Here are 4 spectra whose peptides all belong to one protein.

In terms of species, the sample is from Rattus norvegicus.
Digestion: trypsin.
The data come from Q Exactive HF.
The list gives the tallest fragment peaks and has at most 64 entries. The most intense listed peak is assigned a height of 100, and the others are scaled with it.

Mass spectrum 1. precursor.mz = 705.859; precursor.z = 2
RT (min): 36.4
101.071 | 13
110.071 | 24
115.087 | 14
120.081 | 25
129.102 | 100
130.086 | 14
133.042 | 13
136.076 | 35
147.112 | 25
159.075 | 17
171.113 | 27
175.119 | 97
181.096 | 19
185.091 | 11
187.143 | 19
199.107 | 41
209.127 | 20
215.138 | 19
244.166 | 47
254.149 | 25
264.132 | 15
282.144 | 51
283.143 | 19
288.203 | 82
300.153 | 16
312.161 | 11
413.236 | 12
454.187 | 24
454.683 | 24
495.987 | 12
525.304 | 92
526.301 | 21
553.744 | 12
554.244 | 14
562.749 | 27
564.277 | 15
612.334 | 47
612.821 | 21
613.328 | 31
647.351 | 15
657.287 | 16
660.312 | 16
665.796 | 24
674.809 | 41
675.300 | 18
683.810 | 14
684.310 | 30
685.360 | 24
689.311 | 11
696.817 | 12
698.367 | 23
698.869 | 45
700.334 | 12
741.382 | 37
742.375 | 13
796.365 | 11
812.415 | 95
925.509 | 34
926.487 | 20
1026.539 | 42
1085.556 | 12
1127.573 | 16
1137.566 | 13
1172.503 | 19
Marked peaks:
ion	m/z
y1+	147.112
y2+	244.166
y5+	525.304
y6+	612.334
y7+	741.382
y8+	812.415
y9+	925.509
y10+	1026.539
y11+	1127.573
y12++	612.821
y1-H2O+	129.102
y1-NH3+	130.086
a2+	159.075
SPP-H2O internal	264.132
SPP internal	282.144
PTT internal	300.153
y12++ isotope	613.328
Proposed sequence: DAPTTLAESPPSPK
Probability correct: 99%

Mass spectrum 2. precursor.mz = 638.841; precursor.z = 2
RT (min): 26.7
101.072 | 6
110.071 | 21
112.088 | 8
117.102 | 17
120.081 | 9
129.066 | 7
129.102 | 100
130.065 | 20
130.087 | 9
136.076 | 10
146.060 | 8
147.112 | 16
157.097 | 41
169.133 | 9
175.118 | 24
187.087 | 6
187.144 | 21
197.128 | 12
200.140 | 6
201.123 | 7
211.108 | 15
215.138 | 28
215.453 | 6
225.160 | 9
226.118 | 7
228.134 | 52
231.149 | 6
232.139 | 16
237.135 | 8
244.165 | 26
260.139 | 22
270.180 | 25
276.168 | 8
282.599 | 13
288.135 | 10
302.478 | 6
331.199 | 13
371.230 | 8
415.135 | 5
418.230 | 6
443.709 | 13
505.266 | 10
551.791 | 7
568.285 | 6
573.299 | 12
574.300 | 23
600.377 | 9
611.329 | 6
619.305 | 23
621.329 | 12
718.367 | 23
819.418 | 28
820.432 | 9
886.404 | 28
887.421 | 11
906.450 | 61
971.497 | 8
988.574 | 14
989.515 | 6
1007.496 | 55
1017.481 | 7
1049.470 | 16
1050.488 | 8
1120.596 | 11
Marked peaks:
ion	m/z
y1+	147.112
y2+	244.165
y3+	331.199
y4+	418.230
y5+	505.266
y6+	619.305
y7+	718.367
y8+	819.418
y9+	906.450
y10+	1007.496
y11+	1120.596
b2+	157.097
b3+	270.180
b4+	371.230
y1-NH3+	130.087
y11-H2O++	551.791
a2+	129.102
LT-CO internal	187.144
LT-H2O internal	197.128
TV internal	201.123
LT internal	215.138
Proposed sequence: GVLTSTVNSSSPK
Probability correct: 99%

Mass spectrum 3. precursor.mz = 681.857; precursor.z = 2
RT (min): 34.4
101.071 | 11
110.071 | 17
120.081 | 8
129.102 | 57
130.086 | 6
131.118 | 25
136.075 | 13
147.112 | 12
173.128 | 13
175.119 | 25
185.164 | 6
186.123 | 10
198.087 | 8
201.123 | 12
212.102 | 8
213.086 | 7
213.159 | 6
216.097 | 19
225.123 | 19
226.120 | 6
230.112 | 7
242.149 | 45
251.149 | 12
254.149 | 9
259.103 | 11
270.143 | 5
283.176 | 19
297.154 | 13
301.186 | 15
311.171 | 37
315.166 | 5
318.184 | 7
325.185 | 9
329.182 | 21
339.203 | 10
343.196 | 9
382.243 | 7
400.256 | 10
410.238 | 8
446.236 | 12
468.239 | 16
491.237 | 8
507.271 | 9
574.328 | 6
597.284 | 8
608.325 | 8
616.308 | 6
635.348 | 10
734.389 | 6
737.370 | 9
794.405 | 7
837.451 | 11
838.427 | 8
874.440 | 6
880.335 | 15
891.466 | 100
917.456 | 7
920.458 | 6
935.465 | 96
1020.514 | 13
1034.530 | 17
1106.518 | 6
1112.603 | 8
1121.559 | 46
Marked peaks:
ion	m/z
y1+	147.112
y5+	507.271
y6+	608.325
y7+	737.370
y8+	838.427
y9+	935.465
y9++	468.239
y10+	1034.530
b3+	216.097
b4+	329.182
y1-H2O+	129.102
y1-NH3+	130.086
y9-H2O+	917.456
b3-H2O+	198.087
b4-H2O+	311.171
b5-H2O+	410.238
a2+	101.071
a4+	301.186
Proposed sequence: GASIVPTETSVSSK
Probability correct: 99%

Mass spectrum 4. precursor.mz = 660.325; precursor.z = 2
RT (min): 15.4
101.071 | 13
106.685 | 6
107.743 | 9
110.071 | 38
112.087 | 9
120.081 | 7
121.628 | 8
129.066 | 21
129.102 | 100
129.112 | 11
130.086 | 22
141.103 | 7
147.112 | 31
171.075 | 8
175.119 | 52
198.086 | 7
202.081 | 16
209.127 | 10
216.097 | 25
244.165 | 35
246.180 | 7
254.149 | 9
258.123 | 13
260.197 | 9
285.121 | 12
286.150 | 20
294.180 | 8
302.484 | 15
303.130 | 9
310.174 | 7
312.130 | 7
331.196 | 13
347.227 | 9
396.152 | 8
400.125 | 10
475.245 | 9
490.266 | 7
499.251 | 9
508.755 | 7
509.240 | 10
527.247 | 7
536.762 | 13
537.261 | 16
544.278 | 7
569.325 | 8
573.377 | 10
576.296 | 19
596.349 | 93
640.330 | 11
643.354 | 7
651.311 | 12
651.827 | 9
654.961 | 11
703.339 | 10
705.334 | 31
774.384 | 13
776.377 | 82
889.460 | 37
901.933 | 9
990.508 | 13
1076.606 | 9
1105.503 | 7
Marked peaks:
ion	m/z
y1+	147.112
y2+	244.165
y3+	331.196
y6+	576.296
y7+	705.334
y8+	776.377
y9+	889.460
y10+	990.508
b2+	129.066
b3+	216.097
b6+	544.278
y1-H2O+	129.102
y1-NH3+	130.086
b3-H2O+	198.086
b4-H2O+	312.130
b6-NH3+	527.247
a2+	101.071
p-H2O++	651.311
SNT-H2O internal	285.121
SNT internal	303.130
Proposed sequence: GASNTLAESSASPK
Probability correct: 99%

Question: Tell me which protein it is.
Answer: Nascent polypeptide associated complex subunit alpha (Naca, M0R9L0).